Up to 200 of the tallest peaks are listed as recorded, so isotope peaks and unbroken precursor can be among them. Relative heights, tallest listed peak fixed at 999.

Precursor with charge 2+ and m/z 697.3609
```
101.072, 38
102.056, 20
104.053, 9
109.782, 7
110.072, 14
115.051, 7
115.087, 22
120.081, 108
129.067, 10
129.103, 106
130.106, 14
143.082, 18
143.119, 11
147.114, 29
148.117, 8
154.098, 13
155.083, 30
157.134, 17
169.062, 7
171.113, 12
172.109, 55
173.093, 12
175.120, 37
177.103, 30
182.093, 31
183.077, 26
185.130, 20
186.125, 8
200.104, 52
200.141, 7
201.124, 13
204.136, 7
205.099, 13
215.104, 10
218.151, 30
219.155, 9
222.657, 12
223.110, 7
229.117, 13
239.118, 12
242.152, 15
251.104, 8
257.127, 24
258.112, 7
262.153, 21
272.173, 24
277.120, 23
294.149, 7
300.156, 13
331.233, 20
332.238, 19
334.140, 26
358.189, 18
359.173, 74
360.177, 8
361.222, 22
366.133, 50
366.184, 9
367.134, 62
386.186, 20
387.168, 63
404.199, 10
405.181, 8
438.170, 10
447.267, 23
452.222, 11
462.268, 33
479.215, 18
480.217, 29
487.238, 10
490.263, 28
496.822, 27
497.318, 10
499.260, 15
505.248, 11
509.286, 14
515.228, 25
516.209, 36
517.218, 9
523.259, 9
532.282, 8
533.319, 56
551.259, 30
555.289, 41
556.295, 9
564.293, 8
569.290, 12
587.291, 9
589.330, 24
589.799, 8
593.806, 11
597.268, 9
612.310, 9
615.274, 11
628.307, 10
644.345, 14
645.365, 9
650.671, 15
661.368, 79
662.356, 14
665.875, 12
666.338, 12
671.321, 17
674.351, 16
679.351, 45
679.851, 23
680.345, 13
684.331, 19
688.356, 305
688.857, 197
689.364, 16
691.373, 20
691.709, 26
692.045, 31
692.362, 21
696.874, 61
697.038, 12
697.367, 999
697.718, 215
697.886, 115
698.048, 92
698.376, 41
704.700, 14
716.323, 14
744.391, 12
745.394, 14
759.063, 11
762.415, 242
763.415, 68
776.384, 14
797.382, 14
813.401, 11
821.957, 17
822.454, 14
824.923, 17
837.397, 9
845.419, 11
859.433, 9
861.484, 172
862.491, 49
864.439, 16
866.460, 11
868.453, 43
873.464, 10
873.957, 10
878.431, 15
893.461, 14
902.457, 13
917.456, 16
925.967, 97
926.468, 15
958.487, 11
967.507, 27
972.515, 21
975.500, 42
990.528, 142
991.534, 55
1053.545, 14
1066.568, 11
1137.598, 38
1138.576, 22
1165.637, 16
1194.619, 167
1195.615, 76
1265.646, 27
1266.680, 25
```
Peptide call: QAGFEVTQATVSR (99%)
Modifications: none
Precursor error: +5.4 ppm
Explained intensity: 41%
Bonds covered: 11 of 12
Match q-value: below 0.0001
Protein match: Arginine repressor (argR, A0A8S0W3Y6)
Species: Acididesulfobacillus acetoxydans
Measured neutral mass: 1392.707 Da
Peak assignments:
| m/z | ion |
|---|---|
| 101.07 | a1 |
| 102.06 | immonium E |
| 120.08 | immonium F |
| 129.07 | AG internal |
| 155.08 | AT-H2O internal |
| 172.11 | a2 |
| 173.09 | AT internal |
| 175.12 | y1 |
| 177.10 | GF-CO internal |
| 182.09 | b2-H2O |
| 183.08 | b2-NH3 |
| 200.10 | b2 |
| 201.12 | VT internal |
| 205.10 | GF internal |
| 239.12 | b3-H2O |
| 257.13 | b3 |
| 262.15 | y2 |
| 277.12 | FE internal |
| 334.14 | GFE internal |
| 361.22 | y3 |
| 386.19 | b4-H2O |
| 387.17 | b4-NH3 |
| 404.20 | b4 |
| 405.18 | AGFE internal |
| 462.27 | y4 |
| 515.23 | b5-H2O |
| 516.21 | b5-NH3 |
| 644.35 | y6-NH3 |
| 661.37 | y6 |
| 688.36 | prec-H2O(2+) |
| 688.86 | prec-H2O(2+) M+1 |
| 689.36 | prec-H2O(2+) M+2 |
| 716.32 | b7-NH3 |
| 745.39 | y7-NH3 |
| 762.42 | y7 |
| 763.42 | y7 M+1 |
| 861.48 | y8 |
| 862.49 | y8 M+1 |
| 972.52 | y9-H2O |
| 990.53 | y9 |
| 991.53 | y9 M+1 |
| 1137.60 | y10 |
| 1194.62 | y11 |
| 1195.62 | y11 M+1 |
| 1265.65 | y12 |

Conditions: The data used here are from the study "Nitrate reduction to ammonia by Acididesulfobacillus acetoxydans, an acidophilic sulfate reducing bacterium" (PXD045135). The sample was taken from Acididesulfobacillus acetoxydans. Sample details: strain: DSM 29876; material: cells; medium: anoxic basal medium with glycerol and yeast extract; time: mid-exponential phase; treatment: sulfate as electron acceptor (20 mM sulfate). Cleavage enzyme: trypsin. Setup: Orbitrap Exploris 480, HCD.